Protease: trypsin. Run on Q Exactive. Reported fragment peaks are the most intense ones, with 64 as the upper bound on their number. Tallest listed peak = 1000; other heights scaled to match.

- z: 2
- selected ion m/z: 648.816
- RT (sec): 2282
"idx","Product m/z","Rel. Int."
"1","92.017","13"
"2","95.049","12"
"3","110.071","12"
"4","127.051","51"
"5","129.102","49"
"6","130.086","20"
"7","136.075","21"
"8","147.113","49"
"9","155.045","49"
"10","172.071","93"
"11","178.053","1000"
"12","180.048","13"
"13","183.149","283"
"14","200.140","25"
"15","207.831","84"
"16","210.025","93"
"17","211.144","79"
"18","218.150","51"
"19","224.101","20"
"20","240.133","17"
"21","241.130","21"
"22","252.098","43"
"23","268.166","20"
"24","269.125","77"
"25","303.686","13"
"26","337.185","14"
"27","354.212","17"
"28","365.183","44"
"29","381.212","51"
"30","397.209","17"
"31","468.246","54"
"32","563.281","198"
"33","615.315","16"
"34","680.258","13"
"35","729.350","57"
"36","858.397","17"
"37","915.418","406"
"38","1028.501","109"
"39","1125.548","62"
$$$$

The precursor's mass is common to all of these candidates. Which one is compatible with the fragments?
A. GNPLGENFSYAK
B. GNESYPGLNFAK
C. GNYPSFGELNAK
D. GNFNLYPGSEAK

Result: A, GNPLGENFSYAK. Matches (b and y ions) = 14 for A, 5 for B, 5 for C and 5 for D.

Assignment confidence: 99%
Fragment matches: 147.113 = y1+, 218.150 = y2+, 381.212 = y3+, 468.246 = y4+, 615.315 = y5+, 729.350 = y6+, 365.183 = y6++, 858.397 = y7+, 915.418 = y8+, 1028.501 = y9+, 1125.548 = y10+, 563.281 = y10++, 172.071 = b2+, 269.125 = b3+, 129.102 = y1-H2O+, 130.086 = y1-NH3+, 200.140 = y2-H2O+, 155.045 = b2-NH3+, 252.098 = b3-NH3+, 241.130 = a3+, 183.149 = int PL-CO, 211.144 = int PL, 268.166 = int PLG, 397.209 = int PLGE, 136.075 = imm. Y